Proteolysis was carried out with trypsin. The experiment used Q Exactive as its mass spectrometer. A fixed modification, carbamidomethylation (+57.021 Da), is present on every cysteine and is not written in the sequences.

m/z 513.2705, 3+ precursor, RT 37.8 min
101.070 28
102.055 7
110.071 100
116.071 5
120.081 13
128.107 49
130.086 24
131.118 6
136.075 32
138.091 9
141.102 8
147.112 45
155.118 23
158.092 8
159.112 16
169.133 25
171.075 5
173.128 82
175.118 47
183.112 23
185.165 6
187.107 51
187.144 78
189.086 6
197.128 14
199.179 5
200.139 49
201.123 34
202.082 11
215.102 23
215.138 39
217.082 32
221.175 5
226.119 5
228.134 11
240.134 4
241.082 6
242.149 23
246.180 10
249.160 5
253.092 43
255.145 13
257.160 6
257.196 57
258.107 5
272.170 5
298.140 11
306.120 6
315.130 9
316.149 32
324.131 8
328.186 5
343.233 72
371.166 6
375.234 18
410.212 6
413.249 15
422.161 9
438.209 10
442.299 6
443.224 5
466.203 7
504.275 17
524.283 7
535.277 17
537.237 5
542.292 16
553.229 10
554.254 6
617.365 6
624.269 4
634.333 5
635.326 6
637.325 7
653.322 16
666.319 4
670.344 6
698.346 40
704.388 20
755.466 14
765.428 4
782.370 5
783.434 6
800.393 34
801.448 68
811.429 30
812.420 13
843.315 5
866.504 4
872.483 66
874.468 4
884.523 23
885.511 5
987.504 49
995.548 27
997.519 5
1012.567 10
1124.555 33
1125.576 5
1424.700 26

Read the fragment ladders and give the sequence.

The neutral mass of the precursor (m/z 513.2705, 3+) is 1536.790 Da.

y ladder, read from the C-terminal end, beginning with water plus a proton (19.018):
y1 175.118: +156.100 = R
y3 375.234: +200.116 = a gap (could be L/I + S, or T + V, in either order)
y4 504.275: +129.041 = E
y5 617.365: +113.090 = L/I
y6 704.388: +87.023 = S
y7 801.448: +97.060 = P
y8 872.483: +71.035 = A
y9 987.504: +115.021 = D
y10 1124.555: +137.051 = H
y 1424.700: +300.145 = a stretch of undetermined residues
Last y ion to MH+: 113.10 = L/I

b series, read from the N-terminus, starting from a proton (1.007):
b2 201.123: +200.116 = a gap (could be L/I + S, or T + V, in either order)
b 666.319: +465.196 = a stretch of undetermined residues

b 201.123 plus y 1424.700 differs from the neutral mass plus two protons by 87.02 = S
b 201.123 plus y 1124.555 differs from the neutral mass plus two protons by 213.13 = a gap (could be G + R, or N + V, in either order)

These steps get as far as LS(213.13 Da)HDAPSLE(200.116 Da)R, leaving the gaps open. L stands for leucine or isoleucine, which have the same mass.

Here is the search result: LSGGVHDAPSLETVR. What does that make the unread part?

- GGV: calculated 213.111, observed 213.13
- TV: calculated 200.116, observed 200.116
Calculated mass 1536.790 Da; observed 1536.790 Da.

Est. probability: 99%
Assignments:
imm(E)	102.06
imm(H)	110.07
y_1-NH3	158.09
a_2	173.13
y_1	175.12
b_2-H2O	183.11
b_2	201.12
internal SGG	202.08
b_3-H2O	240.13
y_2-NH3	257.16
internal HDA	324.13
y_3	375.23
y_4	504.28
y_5	617.37
b_7	666.32
y_6	704.39
y_7-H2O	783.43
y_7	801.45
y_8	872.48
y_9	987.50
y_10	1124.56
y_14	1424.70